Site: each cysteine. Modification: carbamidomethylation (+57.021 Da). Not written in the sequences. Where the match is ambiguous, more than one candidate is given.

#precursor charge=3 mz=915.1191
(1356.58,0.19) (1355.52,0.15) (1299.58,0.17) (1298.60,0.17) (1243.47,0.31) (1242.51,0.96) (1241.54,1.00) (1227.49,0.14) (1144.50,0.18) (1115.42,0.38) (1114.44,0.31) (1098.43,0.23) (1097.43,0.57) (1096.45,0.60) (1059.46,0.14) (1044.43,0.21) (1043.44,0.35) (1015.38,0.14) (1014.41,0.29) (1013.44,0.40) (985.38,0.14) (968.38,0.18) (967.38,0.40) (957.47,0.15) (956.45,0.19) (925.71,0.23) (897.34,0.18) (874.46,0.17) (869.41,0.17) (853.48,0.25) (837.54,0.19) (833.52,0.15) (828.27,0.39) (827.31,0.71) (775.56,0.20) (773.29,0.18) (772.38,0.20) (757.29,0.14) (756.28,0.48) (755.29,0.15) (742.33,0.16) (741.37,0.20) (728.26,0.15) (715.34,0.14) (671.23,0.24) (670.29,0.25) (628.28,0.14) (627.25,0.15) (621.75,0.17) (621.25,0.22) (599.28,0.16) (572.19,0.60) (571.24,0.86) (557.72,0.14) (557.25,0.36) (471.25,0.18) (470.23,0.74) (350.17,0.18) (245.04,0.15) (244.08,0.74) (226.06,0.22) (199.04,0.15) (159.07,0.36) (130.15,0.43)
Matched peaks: y2 +PK = 244.08, y4 +PE = 470.23, y5 +T = 571.24, y6 +V = 670.29, y7 +A = 741.37, y8 +Q = 869.41, y9 +S = 956.45, y10 +S = 1043.44, y11 +T = 1144.50, y12 +P = 1241.54, y12^2 = 621.25, y20^2 = 1059.46, b3 +VLH = 350.17, b6 +GGY = 627.25, b7 +E = 756.28, b8 +A = 827.31, b9 +W = 1013.44, b10 +T = 1114.44, b10^2 = 557.72, b11 +L = 1227.49, b12 +A = 1298.60, b13 +G = 1355.52, b25^2 = 1299.58, y2-H2O = 226.06, b10-H2O = 1096.45, a6 = 599.28, a7 = 728.26, a9 or y19-H2O^2 = 985.38, immonium W = 159.07, y4 iso1 = 471.25, b7 iso1 = 757.29, b8 iso1 = 828.27, y9 iso1 = 957.47, b9 iso1 = 1014.41, y10 iso1 = 1044.43, y12 iso1 = 1242.51
Candidates:
  VLHGGYEAWTLAGM(ox)PTSSQAVTPEPK (99%)
Mods: oxidation on M14 | Elemental formula: C122H187N31O39S | Monoisotopic mass: 2742.3323 Da | Mass error: +1.1 ppm | Cleavages seen: 20 of 25 | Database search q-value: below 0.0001 | Protein match: thiosulfate sulfurtransferase (Tery_4532, Q10W62) | Species: Trichodesmium erythraeum | Measured neutral mass: 2742.335 Da

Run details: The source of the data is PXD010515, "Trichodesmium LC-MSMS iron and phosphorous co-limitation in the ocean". The origin of the sample is Trichodesmium erythraeum IMS101. Sample details: strain: IMS101. Enzymatic digestion was performed using trypsin. The spectra were recorded on Orbitrap Fusion. Fragment tolerance: 0.5 m/z.